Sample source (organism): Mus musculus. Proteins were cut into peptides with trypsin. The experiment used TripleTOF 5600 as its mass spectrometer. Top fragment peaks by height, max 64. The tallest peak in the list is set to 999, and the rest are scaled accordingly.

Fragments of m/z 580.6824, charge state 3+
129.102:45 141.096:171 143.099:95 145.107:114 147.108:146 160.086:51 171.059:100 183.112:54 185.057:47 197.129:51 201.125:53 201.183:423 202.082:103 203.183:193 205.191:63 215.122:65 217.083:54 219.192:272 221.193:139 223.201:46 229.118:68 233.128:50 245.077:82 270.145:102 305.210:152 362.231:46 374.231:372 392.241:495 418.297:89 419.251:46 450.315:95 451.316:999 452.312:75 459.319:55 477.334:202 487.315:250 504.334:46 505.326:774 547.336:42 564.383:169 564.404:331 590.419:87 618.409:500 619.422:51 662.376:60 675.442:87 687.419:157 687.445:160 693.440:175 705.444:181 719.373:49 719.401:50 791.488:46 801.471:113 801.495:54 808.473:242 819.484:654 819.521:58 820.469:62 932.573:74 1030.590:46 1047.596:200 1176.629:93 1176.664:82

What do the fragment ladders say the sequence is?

Precursor (3+) at m/z 580.6824: neutral mass 1739.025 Da.

y series, C-terminal residue first, counted from water plus a proton (19.018):
y1 451.316: +432.298 = K(+304.21)
y2 564.404: +113.088 = L/I
y3 693.440: +129.036 = E
y4 808.473: +115.033 = D
Step from the final y ion to the whole peptide (MH+): 931.56 = a gap, not read here

b series | from N-terminus | start H+ (1.007):
b1 392.241: +391.234 = S with the terminal +304.21
b2 505.326: +113.085 = L/I
b3 618.409: +113.083 = L/I
b4 705.444: +87.035 = S
b5 819.484: +114.040 = N
b6 932.573: +113.089 = L/I
b7 1047.596: +115.023 = D
b8 1176.629: +129.033 = E
Gap between the last b ion and the whole peptide (MH+, less water): 545.39 = possibly K(+304.21) + L/I (order not shown)

Peptide: (itraq8)-SLLSNLDEIK(itraq8) | calculated mass: 1739.029 Da. Caveat: nothing in these steps tells L from I.

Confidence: almost certain
Annotated peaks: y1 (451.316), y2 (564.404), y3 (693.440), y4 (808.473), b1 (392.241), b2 (505.326), b3 (618.409), b4 (705.444), b5 (819.484), b6 (932.573), b7 (1047.596), b8 (1176.629), y3-H2O (675.442), b2-H2O (487.315), b5-H2O (801.471), a2 (477.334), a3 (590.419), a5 (791.488), SN internal (202.082), DE-CO internal (217.083), LD internal (229.118), DE internal (245.077), tag ion (305.210)